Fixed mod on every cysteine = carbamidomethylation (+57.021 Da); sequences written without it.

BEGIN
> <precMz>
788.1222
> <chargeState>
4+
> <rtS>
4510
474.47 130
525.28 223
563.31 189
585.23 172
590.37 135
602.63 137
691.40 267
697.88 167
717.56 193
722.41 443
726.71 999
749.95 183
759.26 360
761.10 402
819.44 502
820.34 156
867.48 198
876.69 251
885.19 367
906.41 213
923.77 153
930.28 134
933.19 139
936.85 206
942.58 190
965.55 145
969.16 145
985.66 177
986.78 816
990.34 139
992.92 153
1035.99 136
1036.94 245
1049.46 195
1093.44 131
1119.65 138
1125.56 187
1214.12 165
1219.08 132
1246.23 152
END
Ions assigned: 819.44 [y6], 906.41 [y7], 759.26 [y13++], 985.66 [y17++], 1035.99 [y18++], 965.55 [b9], 930.28 [b26+++], 590.37 [b11++ or y15+++], 691.40 [b13++ or y18+++], 820.34 [y6 M+1]
Sequence: CSPHLVLSALTSDNHGATYAFSGTHYWR isolated at M+1
Confidence in the match: 35%

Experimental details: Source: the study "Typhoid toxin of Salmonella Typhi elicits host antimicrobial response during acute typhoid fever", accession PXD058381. Biological source: Homo sapiens. Experimental condition: material: blood plasma, immunodepleted of 14 abundant proteins. Cleavage enzyme: trypsin. Peptides were fragmented with CID and the spectra were recorded on LTQ Orbitrap Elite. Low-resolution MS/MS; allow 0.5 m/z on fragment masses.